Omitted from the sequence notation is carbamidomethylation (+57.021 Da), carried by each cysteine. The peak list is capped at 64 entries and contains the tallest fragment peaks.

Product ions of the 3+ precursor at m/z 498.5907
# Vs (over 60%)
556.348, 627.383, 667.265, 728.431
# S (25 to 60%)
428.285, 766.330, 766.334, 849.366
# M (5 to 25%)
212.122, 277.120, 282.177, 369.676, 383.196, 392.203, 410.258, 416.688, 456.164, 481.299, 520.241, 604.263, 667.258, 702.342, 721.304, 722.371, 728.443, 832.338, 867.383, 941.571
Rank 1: M[Oxidation]HGGGPNVTAGAPLAK, probability 0.90
Mods: oxidation on M1
Elemental formula: C63H104N20O20S
Precursor error: +3.1 ppm
Bond coverage: 6 of 15
Protein: Monofunctional C1-tetrahydrofolate synthase, mitochondrial (mthfd1l.L, A0A974CUW0)
Protein's organism: Xenopus laevis
Residues whose order the peaks leave open: M1-G5, P6-N7, G11-A12, P13-K16
Peak identities:
  428.29 y4
  556.35 y6
  627.38 y7
  728.43 y8
  456.16 b5
  667.27 b7
  766.33 b8
  867.38 b9
  849.37 b9-H2O

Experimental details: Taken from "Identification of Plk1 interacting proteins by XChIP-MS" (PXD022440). The sample is from Xenopus laevis. Conditions of this sample: material: chromatin immunoprecipitate from sperm nuclei replicated in egg extract; extract: formaldehyde cross-linked chromatin immunoprecipitation, in-gel tryptic digest. The protease used was trypsin. Which instrument? TripleTOF 4600.